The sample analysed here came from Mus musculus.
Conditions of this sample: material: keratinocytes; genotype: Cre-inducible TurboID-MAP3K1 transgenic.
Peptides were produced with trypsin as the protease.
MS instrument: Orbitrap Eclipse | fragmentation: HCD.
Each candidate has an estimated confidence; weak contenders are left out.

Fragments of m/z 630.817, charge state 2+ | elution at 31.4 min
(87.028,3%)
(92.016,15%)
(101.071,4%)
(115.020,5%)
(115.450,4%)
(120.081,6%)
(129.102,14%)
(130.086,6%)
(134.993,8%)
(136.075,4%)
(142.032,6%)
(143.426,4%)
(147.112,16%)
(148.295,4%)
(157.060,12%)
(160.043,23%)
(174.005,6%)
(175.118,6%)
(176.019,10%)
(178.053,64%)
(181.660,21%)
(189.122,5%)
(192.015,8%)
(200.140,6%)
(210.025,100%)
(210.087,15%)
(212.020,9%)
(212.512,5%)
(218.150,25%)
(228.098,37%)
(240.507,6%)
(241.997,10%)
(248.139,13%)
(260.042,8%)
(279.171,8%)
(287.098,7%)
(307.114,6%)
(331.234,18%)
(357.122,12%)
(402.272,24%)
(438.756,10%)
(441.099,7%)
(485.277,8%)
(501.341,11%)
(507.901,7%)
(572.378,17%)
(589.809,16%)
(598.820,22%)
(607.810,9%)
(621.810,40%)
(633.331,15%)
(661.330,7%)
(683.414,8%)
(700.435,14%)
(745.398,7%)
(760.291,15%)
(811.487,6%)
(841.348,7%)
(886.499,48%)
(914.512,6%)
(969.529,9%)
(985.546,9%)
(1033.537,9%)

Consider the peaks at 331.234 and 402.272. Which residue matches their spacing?
The match is alanine (A): gap 71.038, residue mass 71.037.

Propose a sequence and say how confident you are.
1. [Formyl]-QAM[Oxidation]GEQAVALAK - 85%
2. other - 15%

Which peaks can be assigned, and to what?
147.112 = y1, 218.150 = y2, 331.234 = y3, 402.272 = y4, 501.341 = y5, 572.378 = y6, 700.435 = y7, 886.499 = y9, 1033.537 = y10, 157.060 = b1, 228.098 = b2, 760.291 = b7, 129.102 = y1-H2O, 130.086 = y1-NH3, 200.140 = y2-H2O, 683.414 = y7-NH3, 210.087 = b2-H2O, 357.122 = b3-H2O, 841.348 = b8-H2O, 598.820 = precursor-CH4SO++, 621.810 = precursor-H2O++, 101.071 = imm Q

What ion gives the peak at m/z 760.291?
The peak at m/z 760.291 is assigned to b7, which represents the first 7 residues (QAMGEQA), charge 1+.

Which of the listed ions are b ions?
b1, b2 and b7.